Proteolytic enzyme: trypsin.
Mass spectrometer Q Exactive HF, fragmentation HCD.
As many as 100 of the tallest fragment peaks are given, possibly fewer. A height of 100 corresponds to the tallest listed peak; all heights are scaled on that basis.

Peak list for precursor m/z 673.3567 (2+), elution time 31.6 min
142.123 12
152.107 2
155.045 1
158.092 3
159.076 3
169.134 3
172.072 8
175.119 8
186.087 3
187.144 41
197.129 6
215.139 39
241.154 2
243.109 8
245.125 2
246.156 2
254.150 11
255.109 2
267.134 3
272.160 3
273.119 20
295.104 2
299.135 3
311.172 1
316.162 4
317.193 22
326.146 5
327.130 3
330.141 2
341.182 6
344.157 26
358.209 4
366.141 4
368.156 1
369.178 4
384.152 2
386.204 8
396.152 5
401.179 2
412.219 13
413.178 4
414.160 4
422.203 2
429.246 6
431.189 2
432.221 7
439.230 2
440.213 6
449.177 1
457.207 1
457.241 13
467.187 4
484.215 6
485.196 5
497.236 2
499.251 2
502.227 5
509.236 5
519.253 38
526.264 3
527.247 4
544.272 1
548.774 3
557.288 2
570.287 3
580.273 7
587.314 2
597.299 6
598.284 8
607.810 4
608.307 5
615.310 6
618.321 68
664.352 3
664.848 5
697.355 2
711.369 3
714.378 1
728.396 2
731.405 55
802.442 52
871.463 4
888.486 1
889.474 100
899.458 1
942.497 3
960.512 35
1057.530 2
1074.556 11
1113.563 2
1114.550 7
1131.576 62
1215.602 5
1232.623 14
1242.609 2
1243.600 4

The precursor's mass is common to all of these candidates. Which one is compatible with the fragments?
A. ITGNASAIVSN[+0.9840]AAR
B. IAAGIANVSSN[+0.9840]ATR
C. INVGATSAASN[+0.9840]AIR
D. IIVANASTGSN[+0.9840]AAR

A
Matched b and y ions by option: 20 for A, 2 for B, 3 for C and 6 for D.

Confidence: 99%
Labelled peaks:
mz,ion
889.474,y9
618.321,y6
1131.576,y12
731.405,y7
802.442,y8
187.144,a2
215.139,b2
519.253,y5
960.512,y10
344.157,internal TGNA
317.193,y3
273.119,internal TGN
1232.623,y13
457.241,b5
1074.556,y11
254.150,b3-H2O
386.204,b4
175.119,y1
172.072,internal GN
598.284,b7-NH3
243.109,internal GNA
432.221,y4
1114.550,y12-NH3
597.299,b7-H2O
440.213,b5-NH3
429.246,a5
615.310,b7
197.129,b2-H2O
502.227,y5-NH3
608.307,y13-NH3^2+
1215.602,y13-NH3
664.848,parent-NH3^2+
369.178,b4-NH3
527.247,b6-NH3
871.463,y9-H2O
358.209,a4
607.810,y13-H2O^2+
159.076,internal TG
526.264,b6-H2O
942.497,y10-H2O
186.087,internal NA
158.092,y1-NH3
711.369,b8-NH3
664.352,parent-H2O^2+
272.160,b3
557.288,y12-H2O^2+
255.109,internal TGN-H2O
587.314,a7
728.396,b8
246.156,y2
1057.530,y11-NH3
330.141,internal GNAS
439.230,b5-H2O
1113.563,y12-H2O
544.272,b6
714.378,y7-NH3